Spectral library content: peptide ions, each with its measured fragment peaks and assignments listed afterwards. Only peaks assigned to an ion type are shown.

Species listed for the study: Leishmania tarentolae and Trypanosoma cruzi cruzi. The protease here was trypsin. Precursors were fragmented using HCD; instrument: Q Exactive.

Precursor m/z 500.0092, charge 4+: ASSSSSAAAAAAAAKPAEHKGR
141.066  551 <b2-H2O>
143.082  2485 <int AA>
147.077  4292 <int SS-CO>
157.061  2167 <int SS-H2O>
159.077  4692 <b2>
169.098  793 <int PA>
175.072  2854 <int SS>
175.120  539 <y1>
200.140  1594 <int AK>
212.104  512 <int SAA-H2O>
214.118  3215 <int AAA>
228.098  3474 <b3-H2O>
230.113  1146 <int SAA>
232.141  1099 <y2>
246.108  891 <b3>
271.178  510 <int AAK>
285.156  2817 <int AAAA>
301.153  475 <int SAAA>
315.130  1138 <b4-H2O>
397.719  942 <y7^2>
402.161  524 <b5-H2O>
497.292  1492 <y4>
532.801  756 <y10^2>
568.322  1440 <y11^2>
603.839  1991 <y12^2>
626.344  588 <y5>
639.354  1592 <y13^2>
674.874  886 <y14^2>
675.380  887 <y14^2 M+1>
710.397  1767 <y15^2>
745.910  794 <y16^2>
789.430  594 <y17^2>
794.429  9999 <y7>
832.947  569 <y18^2>
922.522  1177 <y8>
993.557  915 <y9>
1064.598  1066 <y10>
Estimated confidence: 99%